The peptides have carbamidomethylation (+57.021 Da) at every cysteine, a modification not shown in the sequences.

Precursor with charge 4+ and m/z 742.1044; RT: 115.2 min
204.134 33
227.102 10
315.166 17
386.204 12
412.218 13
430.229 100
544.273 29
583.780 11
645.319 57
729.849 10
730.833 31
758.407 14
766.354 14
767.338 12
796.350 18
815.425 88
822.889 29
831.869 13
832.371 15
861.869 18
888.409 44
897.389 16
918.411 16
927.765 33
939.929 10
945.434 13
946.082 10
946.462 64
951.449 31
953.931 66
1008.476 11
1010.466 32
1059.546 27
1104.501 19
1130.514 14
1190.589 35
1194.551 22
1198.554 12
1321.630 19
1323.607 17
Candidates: {"IASNIAHDEGWLAEHMMIMGLTNPEGK": 0.99}
Modifications: none; Error: -1.6 ppm; Explained intensity: 79%; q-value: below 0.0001; Protein match: phosphoenolpyruvate carboxykinase (GTP) (NEMVEDRAFT_v1g166166, A7S416); Residues: 241-267; Species: Nematostella vectensis; Neutral mass: 2964.388 Da
Peak labels: y2+ = 204.13; int. PE = 227.10; y3-H2O+ = 315.17; b4+ = 386.20; y4-H2O+ = 412.22; y4+ = 430.23; y5+ = 544.27; y6+ = 645.32; y13++ = 729.85; y7+ = 758.41; y8+ = 815.43; b15++ = 822.89; b16++ = 888.41; y25+++ = 927.77; y9+ = 946.46; b9+ = 951.45; b17++ = 953.93; b10+ = 1008.48; b18++ = 1010.47; y10+ = 1059.55; b20++ = 1104.50; y11+ = 1190.59; b11+ = 1194.55; y21++ = 1198.55; y12+ = 1321.63

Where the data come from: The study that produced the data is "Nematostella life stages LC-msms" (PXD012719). The biological source of the sample is Nematostella vectensis. Enzymatic digestion was performed using trypsin. For these measurements the instrument was Q Exactive and fragmentation was done by HCD.